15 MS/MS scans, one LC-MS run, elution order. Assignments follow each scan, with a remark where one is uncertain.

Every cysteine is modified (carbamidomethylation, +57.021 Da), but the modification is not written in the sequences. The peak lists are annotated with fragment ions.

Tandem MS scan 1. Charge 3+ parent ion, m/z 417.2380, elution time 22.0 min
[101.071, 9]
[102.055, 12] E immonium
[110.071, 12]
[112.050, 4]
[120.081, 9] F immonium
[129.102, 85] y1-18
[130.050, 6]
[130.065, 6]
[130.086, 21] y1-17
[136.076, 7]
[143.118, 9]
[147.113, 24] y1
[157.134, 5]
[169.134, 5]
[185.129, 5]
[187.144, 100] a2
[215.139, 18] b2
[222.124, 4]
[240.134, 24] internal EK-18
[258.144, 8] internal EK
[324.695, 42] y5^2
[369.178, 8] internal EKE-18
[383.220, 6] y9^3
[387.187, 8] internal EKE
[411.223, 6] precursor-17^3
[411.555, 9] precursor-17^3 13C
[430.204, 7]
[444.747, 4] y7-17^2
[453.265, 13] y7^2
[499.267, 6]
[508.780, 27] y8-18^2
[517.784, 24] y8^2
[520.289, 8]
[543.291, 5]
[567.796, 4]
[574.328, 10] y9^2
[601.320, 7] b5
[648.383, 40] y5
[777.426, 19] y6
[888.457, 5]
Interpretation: TLEKEPRTFK at M+1 (confidence 0.99)
Formula: C56H93N15O17; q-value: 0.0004; From protein: Peroxiredoxin-like 2A (PRXL2A, Q9BRX8); Residues whose order the peaks leave open: P6-F9

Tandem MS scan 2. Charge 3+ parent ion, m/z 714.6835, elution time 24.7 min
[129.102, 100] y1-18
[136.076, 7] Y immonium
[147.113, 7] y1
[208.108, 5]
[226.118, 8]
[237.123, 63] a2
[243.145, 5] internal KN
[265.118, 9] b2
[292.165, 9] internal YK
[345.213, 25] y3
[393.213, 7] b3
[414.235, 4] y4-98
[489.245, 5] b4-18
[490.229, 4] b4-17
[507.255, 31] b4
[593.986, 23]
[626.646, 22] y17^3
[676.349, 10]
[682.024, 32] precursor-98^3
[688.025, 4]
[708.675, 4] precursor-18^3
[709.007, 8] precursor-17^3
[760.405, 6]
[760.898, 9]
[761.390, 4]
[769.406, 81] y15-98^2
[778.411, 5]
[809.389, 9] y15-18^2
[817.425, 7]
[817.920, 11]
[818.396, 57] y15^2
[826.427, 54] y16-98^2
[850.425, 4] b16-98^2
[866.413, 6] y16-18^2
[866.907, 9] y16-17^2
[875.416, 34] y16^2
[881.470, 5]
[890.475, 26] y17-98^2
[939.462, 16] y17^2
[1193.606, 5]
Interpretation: TYKNPSLRAQGGQTQS[+79.9663]PTK (confidence 0.70) / anything else (confidence 0.30)

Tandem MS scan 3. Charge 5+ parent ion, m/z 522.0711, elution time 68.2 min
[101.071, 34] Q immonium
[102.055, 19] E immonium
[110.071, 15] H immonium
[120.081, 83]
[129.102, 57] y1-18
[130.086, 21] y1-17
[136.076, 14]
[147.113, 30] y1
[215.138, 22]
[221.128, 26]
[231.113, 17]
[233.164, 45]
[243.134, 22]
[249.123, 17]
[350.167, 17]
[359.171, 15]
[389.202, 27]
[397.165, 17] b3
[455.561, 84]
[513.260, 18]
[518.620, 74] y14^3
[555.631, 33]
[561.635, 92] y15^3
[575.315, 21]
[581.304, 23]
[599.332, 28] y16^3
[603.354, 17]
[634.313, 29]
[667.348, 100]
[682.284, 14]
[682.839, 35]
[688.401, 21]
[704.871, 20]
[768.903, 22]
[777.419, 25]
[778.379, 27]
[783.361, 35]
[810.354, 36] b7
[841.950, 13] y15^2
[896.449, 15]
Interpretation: VCHLGDQLEGVNTPRQRAVEAQK at M+1 (confidence 0.60) / anything else (confidence 0.40)

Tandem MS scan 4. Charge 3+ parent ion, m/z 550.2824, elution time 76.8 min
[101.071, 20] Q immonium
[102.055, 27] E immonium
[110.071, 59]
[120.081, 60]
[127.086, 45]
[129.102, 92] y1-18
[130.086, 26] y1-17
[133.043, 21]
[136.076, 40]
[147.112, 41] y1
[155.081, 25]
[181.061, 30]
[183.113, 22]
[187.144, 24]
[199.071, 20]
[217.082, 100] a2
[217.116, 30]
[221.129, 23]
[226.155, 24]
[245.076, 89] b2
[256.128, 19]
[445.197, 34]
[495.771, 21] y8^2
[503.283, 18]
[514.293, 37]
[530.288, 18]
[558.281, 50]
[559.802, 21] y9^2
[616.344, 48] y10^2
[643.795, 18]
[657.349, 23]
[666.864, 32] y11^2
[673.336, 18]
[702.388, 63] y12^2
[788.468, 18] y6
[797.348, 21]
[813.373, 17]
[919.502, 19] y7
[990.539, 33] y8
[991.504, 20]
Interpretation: DEATLQAMDEKLRK at M+1 (confidence 0.99)
Formula: C68H118N20O25S; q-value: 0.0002; From protein: Kynurenine--oxoglutarate transaminase 1 (KYAT1, Q16773); Residues whose order the peaks leave open: D1-E2, D9-R13

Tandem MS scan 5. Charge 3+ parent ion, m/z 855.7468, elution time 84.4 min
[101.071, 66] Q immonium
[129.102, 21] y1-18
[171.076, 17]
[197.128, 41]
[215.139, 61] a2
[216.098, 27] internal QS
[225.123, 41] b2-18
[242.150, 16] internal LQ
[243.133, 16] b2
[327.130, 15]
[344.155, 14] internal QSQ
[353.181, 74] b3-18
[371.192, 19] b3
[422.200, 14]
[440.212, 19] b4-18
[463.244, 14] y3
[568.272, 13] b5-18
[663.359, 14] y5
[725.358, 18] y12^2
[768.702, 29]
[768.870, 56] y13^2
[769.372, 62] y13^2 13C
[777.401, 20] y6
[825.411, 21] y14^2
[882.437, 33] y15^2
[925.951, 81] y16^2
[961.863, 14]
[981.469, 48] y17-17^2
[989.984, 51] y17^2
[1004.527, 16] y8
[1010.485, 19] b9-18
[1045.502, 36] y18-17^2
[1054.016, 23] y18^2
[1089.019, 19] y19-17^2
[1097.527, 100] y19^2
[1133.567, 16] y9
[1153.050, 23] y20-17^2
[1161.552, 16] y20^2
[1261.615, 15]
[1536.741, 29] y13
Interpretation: ELQSQQSNISSTQENLNSLCRK at M+1 (confidence 0.99)
Formula: C102H174N34O41S; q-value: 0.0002; From protein: Nesprin-1 (SYNE1, Q8NF91); Residues whose order the peaks leave open: E1-L2, S11-Q13, N15-L16, S18-L19, C20-K22

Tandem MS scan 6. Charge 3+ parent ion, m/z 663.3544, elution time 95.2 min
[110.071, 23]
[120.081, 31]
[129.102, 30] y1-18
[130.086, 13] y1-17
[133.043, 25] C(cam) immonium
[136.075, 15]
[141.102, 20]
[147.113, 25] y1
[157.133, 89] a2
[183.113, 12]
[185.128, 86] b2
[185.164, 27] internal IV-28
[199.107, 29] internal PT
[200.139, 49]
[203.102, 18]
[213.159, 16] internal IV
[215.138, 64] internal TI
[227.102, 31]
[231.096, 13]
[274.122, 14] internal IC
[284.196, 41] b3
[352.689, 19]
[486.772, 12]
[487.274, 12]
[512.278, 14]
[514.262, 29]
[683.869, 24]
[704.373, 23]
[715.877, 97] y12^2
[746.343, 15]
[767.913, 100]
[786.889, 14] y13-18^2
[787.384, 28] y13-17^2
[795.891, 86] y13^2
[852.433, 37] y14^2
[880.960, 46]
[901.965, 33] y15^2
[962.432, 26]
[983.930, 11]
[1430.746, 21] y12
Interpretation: AIVICPTDEDLKDRTIK at M+1 (confidence 0.90)
Formula: C85H147N23O29S; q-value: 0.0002; From protein: Heterogeneous nuclear ribonucleoprotein U-like protein 1 (HNRNPUL1, Q9BUJ2); Residues whose order the peaks leave open: A1-I2, P6-I16

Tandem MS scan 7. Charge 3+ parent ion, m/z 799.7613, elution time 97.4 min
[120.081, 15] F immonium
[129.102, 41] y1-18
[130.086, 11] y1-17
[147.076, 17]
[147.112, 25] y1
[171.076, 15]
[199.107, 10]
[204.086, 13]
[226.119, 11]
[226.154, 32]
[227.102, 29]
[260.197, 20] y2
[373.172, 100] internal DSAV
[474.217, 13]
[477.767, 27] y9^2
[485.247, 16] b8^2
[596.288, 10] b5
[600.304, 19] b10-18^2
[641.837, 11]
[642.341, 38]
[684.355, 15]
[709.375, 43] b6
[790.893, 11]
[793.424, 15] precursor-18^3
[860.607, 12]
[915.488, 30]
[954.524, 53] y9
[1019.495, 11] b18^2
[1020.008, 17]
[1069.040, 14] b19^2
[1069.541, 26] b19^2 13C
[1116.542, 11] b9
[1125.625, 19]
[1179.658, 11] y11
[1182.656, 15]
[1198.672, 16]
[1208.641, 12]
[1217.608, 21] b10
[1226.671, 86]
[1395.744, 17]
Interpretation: RSQSHLPYFTPKPPQDSAVIK at M+1 (confidence 0.90)
Formula: C109H170N30O31; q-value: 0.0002; From protein: Pleckstrin homology domain-containing family A member 1 (PLEKHA1, Q9HB21); Residues whose order the peaks leave open: R1-H5, P7-Y8, P11-K12, P13-A18

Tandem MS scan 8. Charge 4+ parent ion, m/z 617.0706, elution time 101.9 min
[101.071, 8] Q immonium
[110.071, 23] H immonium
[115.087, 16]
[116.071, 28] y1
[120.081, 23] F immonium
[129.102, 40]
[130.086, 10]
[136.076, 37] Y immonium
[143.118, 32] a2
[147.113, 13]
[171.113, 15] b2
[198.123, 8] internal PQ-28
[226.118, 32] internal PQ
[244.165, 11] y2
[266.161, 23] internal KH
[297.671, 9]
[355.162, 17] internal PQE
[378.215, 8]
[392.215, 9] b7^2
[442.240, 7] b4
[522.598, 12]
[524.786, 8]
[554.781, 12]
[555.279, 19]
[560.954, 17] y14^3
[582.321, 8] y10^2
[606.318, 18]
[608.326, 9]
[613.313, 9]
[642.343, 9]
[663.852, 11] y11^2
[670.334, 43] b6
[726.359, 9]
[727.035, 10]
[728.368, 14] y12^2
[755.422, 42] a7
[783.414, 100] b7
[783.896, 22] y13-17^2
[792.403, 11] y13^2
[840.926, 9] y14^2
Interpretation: AVDRPMLPQEYAVEAHFKHKP at M+2 (confidence 0.99)
Formula: C112H171N31O30S; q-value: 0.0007; From protein: Arf-GAP with dual PH domain-containing protein 1 (ADAP1, O75689); Residues whose order the peaks leave open: A1-V2, D3-R4, P5-M6, A12-H19

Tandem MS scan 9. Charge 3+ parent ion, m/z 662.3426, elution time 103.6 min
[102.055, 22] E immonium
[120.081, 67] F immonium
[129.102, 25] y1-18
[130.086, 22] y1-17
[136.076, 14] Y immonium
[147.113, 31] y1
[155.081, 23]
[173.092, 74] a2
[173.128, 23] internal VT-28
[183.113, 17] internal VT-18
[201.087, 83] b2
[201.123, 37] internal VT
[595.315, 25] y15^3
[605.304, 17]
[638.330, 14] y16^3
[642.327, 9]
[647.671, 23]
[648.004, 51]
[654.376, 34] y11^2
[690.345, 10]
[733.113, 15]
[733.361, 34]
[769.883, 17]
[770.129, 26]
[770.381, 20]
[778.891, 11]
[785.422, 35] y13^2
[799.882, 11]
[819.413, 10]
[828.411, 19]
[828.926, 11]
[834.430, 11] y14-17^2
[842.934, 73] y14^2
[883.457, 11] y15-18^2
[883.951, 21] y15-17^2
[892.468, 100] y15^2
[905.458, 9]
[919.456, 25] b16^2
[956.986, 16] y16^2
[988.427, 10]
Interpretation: AEVDFDGRVVTRSYLEK at M+1 (confidence 0.90)
Formula: C87H138N24O29; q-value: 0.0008; From protein: Proton-coupled zinc antiporter SLC30A9, mitochondrial (SLC30A9, Q6PML9); Residues whose order the peaks leave open: F5-D6, G7-E16

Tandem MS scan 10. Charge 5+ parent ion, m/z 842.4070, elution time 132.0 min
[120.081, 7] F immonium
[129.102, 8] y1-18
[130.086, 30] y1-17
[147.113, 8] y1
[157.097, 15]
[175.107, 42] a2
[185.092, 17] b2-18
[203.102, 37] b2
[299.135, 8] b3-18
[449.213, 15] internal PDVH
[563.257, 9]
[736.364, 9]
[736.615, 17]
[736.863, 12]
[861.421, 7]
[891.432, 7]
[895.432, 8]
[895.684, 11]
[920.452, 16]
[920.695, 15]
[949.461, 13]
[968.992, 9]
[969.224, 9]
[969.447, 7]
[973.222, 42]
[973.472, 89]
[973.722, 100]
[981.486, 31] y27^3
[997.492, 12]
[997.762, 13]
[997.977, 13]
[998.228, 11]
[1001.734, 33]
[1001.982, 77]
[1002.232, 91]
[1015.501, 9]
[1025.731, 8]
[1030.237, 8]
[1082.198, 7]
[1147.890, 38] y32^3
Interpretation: TTNPDVHPTEATPSSTFTGIRPARVVSSTSEEEEAFTEK at M+2 (confidence 0.60) / anything else (confidence 0.40)

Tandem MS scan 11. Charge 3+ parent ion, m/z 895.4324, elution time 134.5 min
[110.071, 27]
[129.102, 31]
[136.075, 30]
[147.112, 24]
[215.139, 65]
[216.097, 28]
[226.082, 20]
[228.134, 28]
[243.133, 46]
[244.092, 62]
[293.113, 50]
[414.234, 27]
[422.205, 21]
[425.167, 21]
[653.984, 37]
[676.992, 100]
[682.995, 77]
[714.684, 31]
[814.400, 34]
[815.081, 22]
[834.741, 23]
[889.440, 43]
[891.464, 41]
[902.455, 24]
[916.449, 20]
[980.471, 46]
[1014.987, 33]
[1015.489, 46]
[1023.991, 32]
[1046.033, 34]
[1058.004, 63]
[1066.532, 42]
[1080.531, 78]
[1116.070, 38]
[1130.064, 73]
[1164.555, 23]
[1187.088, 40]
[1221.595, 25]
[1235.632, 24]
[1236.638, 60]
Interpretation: unknown

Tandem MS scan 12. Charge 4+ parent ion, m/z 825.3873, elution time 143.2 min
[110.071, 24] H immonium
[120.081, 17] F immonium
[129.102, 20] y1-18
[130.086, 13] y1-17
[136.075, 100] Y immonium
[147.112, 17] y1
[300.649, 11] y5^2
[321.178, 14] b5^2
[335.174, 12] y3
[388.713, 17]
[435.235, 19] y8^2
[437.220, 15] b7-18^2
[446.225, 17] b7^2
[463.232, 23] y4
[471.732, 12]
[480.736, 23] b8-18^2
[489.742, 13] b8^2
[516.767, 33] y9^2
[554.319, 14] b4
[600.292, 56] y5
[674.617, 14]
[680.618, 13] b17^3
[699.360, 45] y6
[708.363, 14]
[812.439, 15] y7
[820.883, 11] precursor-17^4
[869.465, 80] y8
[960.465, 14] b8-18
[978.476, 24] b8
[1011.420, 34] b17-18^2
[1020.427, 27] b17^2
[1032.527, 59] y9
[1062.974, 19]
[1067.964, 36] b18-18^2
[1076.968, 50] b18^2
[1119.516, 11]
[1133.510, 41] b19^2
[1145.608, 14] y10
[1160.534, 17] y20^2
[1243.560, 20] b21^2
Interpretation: FRLHSYSSPTFCDHCGSLLYGLVHQGMK at M+1 (confidence 0.99)
Formula: C146H217N41O41S3; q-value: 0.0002; From protein: Protein kinase C gamma type (PRKCG, P05129); Residues whose order the peaks leave open: F1-H4, Y6-S7, P9-S17, G26-M27

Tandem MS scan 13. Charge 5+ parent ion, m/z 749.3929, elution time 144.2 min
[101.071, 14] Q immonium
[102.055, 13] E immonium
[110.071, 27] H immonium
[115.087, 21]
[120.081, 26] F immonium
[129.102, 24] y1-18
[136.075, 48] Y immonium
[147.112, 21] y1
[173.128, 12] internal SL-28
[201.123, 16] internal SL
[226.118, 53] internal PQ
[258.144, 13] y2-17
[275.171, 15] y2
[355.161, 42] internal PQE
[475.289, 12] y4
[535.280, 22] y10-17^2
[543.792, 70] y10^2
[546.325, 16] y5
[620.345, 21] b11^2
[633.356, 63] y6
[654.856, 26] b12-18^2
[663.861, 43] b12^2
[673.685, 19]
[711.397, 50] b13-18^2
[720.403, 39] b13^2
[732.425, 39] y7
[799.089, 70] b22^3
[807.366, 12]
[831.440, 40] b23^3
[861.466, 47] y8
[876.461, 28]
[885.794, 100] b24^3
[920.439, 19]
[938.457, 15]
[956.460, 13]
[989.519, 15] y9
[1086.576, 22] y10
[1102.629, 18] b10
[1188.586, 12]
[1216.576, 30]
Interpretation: RSEVVILFSAHSLPMSVVNRGDPYPQEVSATVQK at M+2 (confidence 0.75) / RSEVVILFSAHSLPMSVVN[+0.9840]RGDPYPQEVSATVQK at M+1 (confidence 0.15)
Deamidation and a 13C precursor both add about 1 Da.
From protein: Ferrochelatase, mitochondrial (FECH, P22830)

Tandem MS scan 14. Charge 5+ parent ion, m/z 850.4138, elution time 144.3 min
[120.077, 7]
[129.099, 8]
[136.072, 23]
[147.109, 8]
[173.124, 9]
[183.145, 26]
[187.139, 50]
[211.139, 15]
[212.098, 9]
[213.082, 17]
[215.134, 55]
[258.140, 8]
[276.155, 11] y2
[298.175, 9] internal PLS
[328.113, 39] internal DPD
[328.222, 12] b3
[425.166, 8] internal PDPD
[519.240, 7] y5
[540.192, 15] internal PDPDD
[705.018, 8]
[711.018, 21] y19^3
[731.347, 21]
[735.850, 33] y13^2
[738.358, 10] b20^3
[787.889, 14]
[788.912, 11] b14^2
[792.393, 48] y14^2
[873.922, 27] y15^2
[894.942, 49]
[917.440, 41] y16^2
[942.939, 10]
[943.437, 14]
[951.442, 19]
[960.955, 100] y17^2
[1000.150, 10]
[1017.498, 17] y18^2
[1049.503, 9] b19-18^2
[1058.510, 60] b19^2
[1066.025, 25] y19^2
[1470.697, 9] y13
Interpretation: TILPNPHSRVCLTSPDPDDPLSSYINANYIRGYGGEEK at M+2 (confidence 0.90)
Formula: C185H285N51O62S; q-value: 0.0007; From protein: Tyrosine-protein phosphatase non-receptor type 5 (PTPN5, P54829); Residues whose order the peaks leave open: T1-L3, P4-S14, P15-D19, N26-Y33, G34-E36, E37-K38

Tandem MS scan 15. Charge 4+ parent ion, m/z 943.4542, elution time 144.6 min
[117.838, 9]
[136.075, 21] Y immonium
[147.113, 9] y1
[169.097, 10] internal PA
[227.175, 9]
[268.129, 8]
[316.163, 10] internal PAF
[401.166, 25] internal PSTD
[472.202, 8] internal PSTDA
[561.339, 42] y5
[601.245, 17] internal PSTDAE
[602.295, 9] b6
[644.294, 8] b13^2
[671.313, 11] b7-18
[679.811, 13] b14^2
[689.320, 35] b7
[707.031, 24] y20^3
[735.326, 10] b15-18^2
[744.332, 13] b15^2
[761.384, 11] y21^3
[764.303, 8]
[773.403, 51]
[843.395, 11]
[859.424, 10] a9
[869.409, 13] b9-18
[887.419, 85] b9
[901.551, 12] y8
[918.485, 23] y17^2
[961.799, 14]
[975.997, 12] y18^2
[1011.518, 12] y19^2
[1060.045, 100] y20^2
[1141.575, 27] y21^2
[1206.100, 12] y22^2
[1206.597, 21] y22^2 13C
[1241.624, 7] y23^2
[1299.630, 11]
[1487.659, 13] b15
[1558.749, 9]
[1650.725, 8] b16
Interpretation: TSARDASPTPSTDAEYPAN[+0.9840]GSGADRIYDLNIPAFVK at M+2 (confidence 0.90)
Formula: C163H250N44O59; From protein: Cytoplasmic protein NCK2 (NCK2, O43639); Residues whose order the peaks leave open: T1-A6, P8-T9, P10-D13, G20-D28, L29-I31, P32-V35

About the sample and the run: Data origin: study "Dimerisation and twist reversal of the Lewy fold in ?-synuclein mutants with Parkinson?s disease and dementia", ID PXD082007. The sample comes from Homo sapiens. Experimental condition: material: brain; extract: sarkosyl-insoluble fraction; method: label-free LC-MS/MS, Q Exactive Plus. The proteins underwent trypsin digestion. Fragmentation mode: HCD.